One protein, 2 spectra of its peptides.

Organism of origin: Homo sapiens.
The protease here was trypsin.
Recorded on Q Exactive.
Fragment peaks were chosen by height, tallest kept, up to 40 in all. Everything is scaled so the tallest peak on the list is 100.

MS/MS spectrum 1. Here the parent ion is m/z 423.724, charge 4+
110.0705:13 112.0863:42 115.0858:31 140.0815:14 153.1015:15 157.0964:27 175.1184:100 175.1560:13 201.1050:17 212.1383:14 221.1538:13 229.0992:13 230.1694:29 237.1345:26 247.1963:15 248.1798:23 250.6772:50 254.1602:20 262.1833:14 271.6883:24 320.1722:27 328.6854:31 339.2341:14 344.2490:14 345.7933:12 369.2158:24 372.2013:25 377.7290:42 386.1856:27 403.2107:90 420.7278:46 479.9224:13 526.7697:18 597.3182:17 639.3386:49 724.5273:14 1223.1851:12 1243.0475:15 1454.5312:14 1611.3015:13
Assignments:
y1+ +R: 175.1184
y3+ +PM: 403.2107
y5++ +PR: 328.6854
y6++ +S: 372.2013
y7++ +P: 420.7278
b2++ +[TMT6plex]-RR: 271.6883
y3-NH3+: 386.1856
y5-NH3+: 639.3386
y5-NH3++: 320.1722
y9-H3PO4++: 526.7697
b4-H3PO4++: 377.7290
PM-CO internal: 201.1050
PM internal: 229.0992
PR internal: 254.1602
imm. R-NH3: 112.0863
tag ion: 230.1694
Possible peptides:
1. [TMT6plex]-RRET[Phospho]PSPRPMR | firm, 98%

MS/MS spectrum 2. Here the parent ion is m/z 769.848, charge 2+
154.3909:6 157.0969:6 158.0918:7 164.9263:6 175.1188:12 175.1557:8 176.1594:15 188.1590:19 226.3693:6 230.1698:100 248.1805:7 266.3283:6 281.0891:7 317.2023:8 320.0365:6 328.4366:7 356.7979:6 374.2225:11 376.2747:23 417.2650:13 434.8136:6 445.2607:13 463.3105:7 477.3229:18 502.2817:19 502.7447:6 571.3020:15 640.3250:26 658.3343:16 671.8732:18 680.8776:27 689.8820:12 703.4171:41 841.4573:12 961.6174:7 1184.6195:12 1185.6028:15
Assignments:
y1+ +K[TMT6plex]: 376.2747
y2+ +T: 477.3229
y4+ +PE: 703.4171
b1+ +[TMT6plex]-S: 317.2023
b2+ +G: 374.2225
b3+ +A: 445.2607
b4+ +G: 502.2817
b5-H3PO4+: 571.3020
a3+: 417.2650
tag ion: 230.1698
Possible peptides:
1. [TMT6plex]-SGAGS[Phospho]S[Phospho]PETK[TMT6plex] | firm, 99%

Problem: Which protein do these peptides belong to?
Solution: Serine/arginine repetitive matrix protein 2 (SRRM2, Q9UQ35).